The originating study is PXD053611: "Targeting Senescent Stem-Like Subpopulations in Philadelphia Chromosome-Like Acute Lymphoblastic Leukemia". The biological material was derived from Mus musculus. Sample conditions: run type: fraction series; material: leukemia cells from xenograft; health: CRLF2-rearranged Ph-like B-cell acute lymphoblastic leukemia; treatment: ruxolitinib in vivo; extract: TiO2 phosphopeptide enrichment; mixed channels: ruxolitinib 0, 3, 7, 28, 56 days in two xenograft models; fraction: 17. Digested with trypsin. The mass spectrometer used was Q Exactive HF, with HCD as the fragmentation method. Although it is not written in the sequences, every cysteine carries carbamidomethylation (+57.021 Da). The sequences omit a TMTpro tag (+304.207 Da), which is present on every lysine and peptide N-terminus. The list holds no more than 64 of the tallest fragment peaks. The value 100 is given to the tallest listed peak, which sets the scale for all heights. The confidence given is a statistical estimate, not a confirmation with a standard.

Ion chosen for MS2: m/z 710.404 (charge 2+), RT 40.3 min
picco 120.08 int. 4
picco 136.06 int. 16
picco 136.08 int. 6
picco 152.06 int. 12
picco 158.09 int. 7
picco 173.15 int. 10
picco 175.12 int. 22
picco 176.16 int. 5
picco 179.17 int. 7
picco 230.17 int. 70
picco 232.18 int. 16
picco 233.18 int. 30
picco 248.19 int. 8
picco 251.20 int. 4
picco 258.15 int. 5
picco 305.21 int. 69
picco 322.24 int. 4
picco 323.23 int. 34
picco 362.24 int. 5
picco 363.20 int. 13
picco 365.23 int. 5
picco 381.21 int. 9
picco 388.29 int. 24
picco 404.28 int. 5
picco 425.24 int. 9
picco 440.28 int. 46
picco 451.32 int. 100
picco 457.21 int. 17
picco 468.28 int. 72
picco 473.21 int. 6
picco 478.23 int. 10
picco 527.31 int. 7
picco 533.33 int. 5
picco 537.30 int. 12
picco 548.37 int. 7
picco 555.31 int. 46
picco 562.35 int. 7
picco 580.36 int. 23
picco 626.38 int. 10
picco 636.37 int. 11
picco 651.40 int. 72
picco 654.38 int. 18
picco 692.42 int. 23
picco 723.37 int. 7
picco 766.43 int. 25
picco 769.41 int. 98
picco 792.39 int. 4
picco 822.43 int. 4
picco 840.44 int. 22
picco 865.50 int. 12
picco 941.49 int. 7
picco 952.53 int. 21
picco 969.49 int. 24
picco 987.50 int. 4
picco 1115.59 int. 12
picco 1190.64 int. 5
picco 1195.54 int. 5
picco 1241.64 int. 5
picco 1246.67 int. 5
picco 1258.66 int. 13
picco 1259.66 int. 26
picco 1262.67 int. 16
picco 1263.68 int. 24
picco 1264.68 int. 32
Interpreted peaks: y1 +K (451.32), y2 +E (580.36), y3 +A (651.40), y4 +D (766.43), y5 +V (865.50), y6 +S (952.53), b1 +Y (468.28), b2 +S (555.31), b3 +V (654.38), b4 +D (769.41), b5 +A (840.44), b6 +E (969.49), y2-H2O (562.35), b2-H2O (537.30), b3-H2O (636.37), b5-H2O (822.43), a1 (440.28), a2 (527.31), a3 (626.38), a6 (941.49), Imm-Y (136.08), cleaved tag (305.21)
Candidate: YSVDAEK
P(correct): 0.99
Elemental formula: C51[13C]14H104N10[15N]4O20 | Matched intensity: 56% | Protein match: Cohesin subunit SA-2 (Stag2, O35638) | Protein positions: 578-584 | Protein's organism: Mus musculus | Neutral mass: 1418.793 Da | Residues whose order the peaks leave open: none